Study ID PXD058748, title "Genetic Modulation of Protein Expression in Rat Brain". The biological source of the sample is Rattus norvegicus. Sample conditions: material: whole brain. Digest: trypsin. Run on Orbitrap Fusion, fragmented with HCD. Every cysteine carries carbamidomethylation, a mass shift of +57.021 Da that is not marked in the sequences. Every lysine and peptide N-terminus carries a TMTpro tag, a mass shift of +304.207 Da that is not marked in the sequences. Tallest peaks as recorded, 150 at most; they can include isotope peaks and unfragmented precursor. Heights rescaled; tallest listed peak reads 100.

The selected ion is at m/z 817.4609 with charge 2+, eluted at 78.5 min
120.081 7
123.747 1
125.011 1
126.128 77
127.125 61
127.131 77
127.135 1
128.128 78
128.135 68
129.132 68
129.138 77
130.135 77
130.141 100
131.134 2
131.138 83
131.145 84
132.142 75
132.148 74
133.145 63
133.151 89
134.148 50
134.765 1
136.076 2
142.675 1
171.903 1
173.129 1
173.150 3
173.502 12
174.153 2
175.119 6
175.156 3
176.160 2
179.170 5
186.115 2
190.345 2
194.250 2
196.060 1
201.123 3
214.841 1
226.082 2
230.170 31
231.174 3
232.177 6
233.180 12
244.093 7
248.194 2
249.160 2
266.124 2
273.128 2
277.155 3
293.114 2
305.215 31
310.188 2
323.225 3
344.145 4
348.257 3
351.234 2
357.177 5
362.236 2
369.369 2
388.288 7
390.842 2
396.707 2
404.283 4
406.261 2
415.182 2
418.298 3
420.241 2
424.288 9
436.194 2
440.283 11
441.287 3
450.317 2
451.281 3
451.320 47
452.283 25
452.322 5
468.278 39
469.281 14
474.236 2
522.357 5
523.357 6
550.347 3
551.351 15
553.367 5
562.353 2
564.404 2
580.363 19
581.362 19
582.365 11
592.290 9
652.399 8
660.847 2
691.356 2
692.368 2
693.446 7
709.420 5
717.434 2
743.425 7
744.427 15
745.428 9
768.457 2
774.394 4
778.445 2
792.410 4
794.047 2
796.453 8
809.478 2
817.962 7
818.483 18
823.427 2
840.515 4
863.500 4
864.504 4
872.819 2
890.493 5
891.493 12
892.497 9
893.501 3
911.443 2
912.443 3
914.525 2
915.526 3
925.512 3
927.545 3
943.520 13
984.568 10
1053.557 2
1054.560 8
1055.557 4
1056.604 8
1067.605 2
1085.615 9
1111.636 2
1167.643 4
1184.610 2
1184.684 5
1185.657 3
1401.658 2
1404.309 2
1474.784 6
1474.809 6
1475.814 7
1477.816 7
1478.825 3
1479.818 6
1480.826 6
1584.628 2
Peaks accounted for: y1 +K 451.320 | y2 +E 580.363 | y3 +Y 743.425 | y4 +F 890.493 | y5 +Y 1053.557 | b1 +Y 468.278 | b2 +I 581.362 | b3 +Y 744.427 | b4 +F 891.493 | b5 +Y 1054.560 | y2-H2O 562.353 | a1 440.283 | a2 553.367 | a4 863.500 | imm F 120.081 | imm Y 136.076 | intact tag 305.215 | reporter 126.128 | reporter 127.125 | reporter 127.131 | reporter 127.135 | reporter 128.128 | reporter 128.135 | reporter 129.132 | reporter 129.138 | reporter 130.135 | reporter 130.141 | reporter 131.134 | reporter 131.138 | reporter 131.145 | reporter 132.142 | reporter 132.148 | reporter 133.145 | reporter 133.151 | reporter 134.148 | a1 isotope 441.287 | y1 isotope 452.322 | b1 isotope 469.281 | b2 isotope 582.365 | b3 isotope 745.428 | a4 isotope 864.504 | b4 isotope 892.497 | b4 2nd isotope 893.501 | b5 isotope 1055.557
Assignment: YIYFYEK [very likely]
Chemical formula: C69[13C]14H118N10[15N]4O19; Source protein: Vacuolar protein sorting-associated protein 35 (Vps35, A0A8I6AI89); Residues: 727-733; Protein's organism: Rattus norvegicus; Neutral mass: 1632.907 Da; Order not fixed by the main ion series: none